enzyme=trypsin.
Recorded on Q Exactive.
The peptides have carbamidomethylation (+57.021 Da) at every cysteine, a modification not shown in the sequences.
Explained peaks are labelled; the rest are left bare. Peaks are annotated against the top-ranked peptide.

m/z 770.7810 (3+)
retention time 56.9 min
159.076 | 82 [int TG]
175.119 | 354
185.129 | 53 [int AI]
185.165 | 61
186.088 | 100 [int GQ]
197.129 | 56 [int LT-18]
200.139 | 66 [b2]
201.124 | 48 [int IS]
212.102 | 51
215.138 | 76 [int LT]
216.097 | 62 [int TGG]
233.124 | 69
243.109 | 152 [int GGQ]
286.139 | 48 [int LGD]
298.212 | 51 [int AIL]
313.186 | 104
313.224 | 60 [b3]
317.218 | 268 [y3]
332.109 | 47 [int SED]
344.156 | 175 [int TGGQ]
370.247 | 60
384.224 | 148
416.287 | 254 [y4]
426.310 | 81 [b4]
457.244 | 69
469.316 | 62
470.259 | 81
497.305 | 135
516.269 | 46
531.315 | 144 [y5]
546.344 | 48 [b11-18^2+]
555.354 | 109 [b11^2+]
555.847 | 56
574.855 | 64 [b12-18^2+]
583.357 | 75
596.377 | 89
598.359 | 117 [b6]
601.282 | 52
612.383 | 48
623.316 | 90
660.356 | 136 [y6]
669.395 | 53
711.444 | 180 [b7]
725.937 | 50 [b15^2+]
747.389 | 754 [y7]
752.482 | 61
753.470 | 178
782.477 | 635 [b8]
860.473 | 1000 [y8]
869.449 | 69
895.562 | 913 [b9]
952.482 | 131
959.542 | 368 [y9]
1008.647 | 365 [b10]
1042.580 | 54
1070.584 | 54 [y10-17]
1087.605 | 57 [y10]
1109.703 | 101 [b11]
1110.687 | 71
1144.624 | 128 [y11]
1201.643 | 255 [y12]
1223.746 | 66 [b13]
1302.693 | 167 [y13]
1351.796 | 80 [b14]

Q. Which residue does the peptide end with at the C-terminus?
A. It is lysine (K).

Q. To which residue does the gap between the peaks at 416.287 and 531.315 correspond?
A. Delta = 115.028; match: aspartate (D) (residue mass 115.027).

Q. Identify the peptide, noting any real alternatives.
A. KAILGDIAILTGGQVISEDVGLK, probability 99%

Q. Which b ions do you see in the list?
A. b2, b3, b4, b6, b7, b8, b9, b10, b11, b13, b14 and b15.

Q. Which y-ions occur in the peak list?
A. y3, y4, y5, y6, y7, y8, y9, y10, y11, y12 and y13.